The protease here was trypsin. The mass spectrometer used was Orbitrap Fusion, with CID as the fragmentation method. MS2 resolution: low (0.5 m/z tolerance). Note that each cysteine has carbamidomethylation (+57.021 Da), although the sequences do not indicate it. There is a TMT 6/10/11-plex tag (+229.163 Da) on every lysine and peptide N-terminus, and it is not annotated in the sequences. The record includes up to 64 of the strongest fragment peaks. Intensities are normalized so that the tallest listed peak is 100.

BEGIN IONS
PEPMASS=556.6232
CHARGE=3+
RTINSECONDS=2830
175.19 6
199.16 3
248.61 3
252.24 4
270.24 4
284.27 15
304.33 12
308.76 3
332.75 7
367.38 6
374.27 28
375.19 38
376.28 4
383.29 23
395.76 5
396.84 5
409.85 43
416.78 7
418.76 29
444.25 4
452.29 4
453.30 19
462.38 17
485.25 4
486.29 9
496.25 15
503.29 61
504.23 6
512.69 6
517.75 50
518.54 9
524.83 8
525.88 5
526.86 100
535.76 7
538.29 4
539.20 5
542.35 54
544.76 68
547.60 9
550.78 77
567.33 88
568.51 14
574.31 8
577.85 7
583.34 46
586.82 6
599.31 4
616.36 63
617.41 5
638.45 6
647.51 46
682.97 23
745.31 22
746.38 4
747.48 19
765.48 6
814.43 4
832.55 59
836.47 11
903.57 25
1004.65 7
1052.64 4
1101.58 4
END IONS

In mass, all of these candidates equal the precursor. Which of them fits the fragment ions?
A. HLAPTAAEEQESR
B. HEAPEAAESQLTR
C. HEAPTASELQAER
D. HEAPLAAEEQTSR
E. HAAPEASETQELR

It's C: HEAPTASELQAER.

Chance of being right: 0.99
Assignments:
m/z 175.19: y1 +R
m/z 304.33: y2 +E
m/z 375.19: y3 +A
m/z 503.29: y4 +Q
m/z 252.24: y4^2
m/z 616.36: y5 +L
m/z 308.76: y5^2
m/z 745.31: y6 +E
m/z 832.55: y7 +S
m/z 416.78: y7^2
m/z 903.57: y8 +A
m/z 452.29: y8^2
m/z 1004.65: y9 +T
m/z 1101.58: y10 +P
m/z 586.82: y11^2 +A
m/z 367.38: b1 +H
m/z 496.25: b2 +E
m/z 248.61: b2^2
m/z 567.33: b3 +A
m/z 284.27: b3^2
m/z 332.75: b4^2 +P
m/z 765.48: b5 +T
m/z 383.29: b5^2
m/z 836.47: b6 +A
m/z 418.76: b6^2
m/z 462.38: b7^2 +S
m/z 1052.64: b8 +E
m/z 526.86: b8^2
m/z 583.34: b9^2 +L
m/z 647.51: b10^2 +Q
m/z 682.97: b11^2 +A
m/z 485.25: y4-18
m/z 486.29: y4-17
m/z 599.31: y5-17
m/z 814.43: y7-18
m/z 577.85: y11-18^2
m/z 374.27: b5-18^2
m/z 409.85: b6-18^2
m/z 453.30: b7-18^2
m/z 517.75: b8-18^2
m/z 574.31: b9-18^2
m/z 747.48: b12^2 or b5-18
m/z 550.78: precursor-18^3
m/z 376.28: y3 iso1
m/z 504.23: y4 iso1
m/z 568.51: b3 iso1
m/z 617.41: y5 iso1
m/z 746.38: y6 iso1